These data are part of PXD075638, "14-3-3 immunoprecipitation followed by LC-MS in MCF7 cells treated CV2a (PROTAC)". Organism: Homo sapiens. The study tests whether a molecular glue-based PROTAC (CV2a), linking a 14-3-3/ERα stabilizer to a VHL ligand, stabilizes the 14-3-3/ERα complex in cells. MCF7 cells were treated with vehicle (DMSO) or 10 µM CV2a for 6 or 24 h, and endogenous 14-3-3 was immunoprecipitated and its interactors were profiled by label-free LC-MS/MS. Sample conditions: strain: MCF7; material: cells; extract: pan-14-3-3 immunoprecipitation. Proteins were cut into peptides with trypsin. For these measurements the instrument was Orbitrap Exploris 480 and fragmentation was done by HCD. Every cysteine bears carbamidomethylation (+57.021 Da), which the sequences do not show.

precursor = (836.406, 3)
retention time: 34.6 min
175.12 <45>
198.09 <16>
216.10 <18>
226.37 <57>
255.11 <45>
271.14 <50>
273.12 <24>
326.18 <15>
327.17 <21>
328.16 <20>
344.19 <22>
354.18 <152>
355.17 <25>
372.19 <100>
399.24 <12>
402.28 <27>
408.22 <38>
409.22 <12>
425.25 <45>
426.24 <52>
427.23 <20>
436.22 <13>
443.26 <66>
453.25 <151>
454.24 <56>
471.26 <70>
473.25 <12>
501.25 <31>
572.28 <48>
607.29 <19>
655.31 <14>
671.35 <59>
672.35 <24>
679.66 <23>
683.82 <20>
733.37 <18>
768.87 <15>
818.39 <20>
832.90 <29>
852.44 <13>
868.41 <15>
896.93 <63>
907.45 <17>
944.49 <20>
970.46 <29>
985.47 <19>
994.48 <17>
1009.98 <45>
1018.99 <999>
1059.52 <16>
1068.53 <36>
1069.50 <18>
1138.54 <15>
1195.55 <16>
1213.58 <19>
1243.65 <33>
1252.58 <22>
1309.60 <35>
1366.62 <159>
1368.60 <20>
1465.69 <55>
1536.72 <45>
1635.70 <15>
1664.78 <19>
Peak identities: 175.12 (y1 +R); 402.28 (y3 +VK); 907.45 (y8); 994.48 (y9 +S); 1138.54 (y11 +GS); 1195.55 (y12 +G); 1252.58 (y13 +G); 1309.60 (y14 +G); 655.31 (y14++); 1366.62 (y15 +G); 683.82 (y15++); 1465.69 (y16 +V); 1536.72 (y17 +A); 768.87 (y17++); 1664.78 (y19 +GA); 832.90 (y19++); 868.41 (y20++ +A); 896.93 (y21++ +G); 970.46 (y22++ +F); 1018.99 (y23++ +P); 1068.53 (y24++ +V); 271.14 (b3 +VGN); 372.19 (b4 +T); 471.26 (b5 +V); 1009.98 (y23-H2O++); 1059.52 (y24-H2O++); 354.18 (b4-H2O); 453.25 (b5-H2O); 344.19 (a4); 443.26 (a5); 198.09 (internal NT-H2O); 216.10 (internal NT); 255.11 (internal GNT-H2O); 273.12 (internal GNT); 501.25 (internal PFGAGA)
Possible identities:
1. VGNTVPFGAGAAVGGGGGSSSSSEDVKR (high)
Chemical formula: C103H167N33O40 | Cleavages seen: 18 of 27 | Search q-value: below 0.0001 | Source protein: Insulin receptor substrate 1 (IRS1, P35568) | Position in protein: 1113-1140 | Protein's organism: Homo sapiens | Neutral mass: 2506.196 Da | Stretches of unproven order: V1-N3, G10-A11, G18-S19, S21-D25, V26-K27